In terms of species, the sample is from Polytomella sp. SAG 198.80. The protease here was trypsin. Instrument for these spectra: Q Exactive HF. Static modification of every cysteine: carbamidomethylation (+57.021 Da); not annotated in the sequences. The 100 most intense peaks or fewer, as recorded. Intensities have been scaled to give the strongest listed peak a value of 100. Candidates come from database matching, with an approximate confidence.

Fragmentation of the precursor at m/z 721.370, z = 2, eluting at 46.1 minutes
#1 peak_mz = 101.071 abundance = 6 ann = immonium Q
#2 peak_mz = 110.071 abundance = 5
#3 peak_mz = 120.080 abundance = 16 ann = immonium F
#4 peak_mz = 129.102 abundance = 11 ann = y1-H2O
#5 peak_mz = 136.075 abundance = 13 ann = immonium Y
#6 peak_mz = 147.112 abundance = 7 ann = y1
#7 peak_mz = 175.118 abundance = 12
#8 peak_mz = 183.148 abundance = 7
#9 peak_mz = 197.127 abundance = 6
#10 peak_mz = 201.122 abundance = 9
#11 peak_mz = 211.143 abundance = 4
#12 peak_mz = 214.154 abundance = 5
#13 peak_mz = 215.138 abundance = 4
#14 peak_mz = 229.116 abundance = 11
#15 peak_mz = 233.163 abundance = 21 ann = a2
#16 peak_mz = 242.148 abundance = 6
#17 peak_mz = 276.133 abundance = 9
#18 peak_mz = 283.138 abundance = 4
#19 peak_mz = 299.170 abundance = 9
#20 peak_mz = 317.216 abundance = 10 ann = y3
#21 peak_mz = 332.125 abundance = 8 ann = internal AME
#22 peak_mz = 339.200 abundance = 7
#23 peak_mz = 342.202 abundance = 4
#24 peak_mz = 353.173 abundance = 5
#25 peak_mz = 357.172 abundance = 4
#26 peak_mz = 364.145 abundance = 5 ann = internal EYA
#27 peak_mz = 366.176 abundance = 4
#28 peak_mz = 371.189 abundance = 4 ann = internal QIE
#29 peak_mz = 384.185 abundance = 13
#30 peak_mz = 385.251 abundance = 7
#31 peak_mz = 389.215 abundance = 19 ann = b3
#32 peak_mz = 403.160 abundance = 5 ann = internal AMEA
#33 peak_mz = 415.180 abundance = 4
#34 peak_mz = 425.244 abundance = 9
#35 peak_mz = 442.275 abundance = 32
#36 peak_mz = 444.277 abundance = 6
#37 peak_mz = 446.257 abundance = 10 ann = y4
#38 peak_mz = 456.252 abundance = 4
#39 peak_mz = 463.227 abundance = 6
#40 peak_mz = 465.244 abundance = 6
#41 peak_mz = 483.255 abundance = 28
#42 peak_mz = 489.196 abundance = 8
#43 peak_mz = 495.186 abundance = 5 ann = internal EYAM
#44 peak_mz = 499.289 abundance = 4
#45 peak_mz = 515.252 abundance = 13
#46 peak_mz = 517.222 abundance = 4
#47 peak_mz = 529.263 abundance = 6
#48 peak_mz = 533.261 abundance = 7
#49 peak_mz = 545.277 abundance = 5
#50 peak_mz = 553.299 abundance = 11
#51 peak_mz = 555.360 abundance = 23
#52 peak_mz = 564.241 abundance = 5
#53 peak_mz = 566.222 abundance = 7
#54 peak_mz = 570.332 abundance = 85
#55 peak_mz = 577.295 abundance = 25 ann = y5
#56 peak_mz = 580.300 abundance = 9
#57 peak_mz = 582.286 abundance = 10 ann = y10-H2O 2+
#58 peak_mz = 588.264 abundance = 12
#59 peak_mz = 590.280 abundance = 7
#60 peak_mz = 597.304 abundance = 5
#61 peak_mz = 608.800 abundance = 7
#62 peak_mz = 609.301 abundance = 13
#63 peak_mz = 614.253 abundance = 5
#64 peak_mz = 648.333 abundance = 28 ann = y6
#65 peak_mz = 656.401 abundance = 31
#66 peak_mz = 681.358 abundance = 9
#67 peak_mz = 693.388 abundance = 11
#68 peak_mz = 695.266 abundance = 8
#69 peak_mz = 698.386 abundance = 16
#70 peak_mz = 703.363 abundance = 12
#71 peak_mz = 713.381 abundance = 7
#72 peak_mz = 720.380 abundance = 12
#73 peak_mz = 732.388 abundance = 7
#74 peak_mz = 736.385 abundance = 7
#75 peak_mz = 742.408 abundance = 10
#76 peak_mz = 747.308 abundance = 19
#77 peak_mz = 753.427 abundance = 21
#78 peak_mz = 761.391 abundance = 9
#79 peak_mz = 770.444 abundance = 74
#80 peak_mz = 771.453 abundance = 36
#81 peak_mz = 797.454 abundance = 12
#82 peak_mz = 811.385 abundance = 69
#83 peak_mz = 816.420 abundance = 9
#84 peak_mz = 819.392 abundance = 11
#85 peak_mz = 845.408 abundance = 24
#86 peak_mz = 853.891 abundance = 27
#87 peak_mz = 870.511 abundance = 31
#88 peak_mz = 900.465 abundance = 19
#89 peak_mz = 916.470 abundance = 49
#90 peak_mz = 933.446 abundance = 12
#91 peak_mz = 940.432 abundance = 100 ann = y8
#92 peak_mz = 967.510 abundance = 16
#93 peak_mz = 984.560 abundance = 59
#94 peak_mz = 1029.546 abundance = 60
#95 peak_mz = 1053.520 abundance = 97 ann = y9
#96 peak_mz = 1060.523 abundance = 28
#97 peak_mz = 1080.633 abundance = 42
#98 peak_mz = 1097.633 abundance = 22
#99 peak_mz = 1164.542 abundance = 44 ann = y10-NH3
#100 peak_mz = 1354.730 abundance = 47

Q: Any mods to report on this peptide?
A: None.

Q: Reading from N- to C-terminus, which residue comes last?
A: K, lysine.

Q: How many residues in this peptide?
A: Its length is 12 residues.

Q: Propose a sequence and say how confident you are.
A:
  LFQIEYAMEAVK, probability 99%

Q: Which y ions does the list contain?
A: y1, y3, y4, y5, y6, y8 and y9.

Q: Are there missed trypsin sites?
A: Missed sites: 0.

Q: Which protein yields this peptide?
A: Proteasome subunit alpha type (PPAR00522_LOCUS9198, A0A7S0V2Z9, Polytomella parva), residues 19 to 30.

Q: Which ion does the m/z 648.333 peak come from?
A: The m/z 648.333 peak is y6, meaning the last 6 residues (AMEAVK), charge 1+.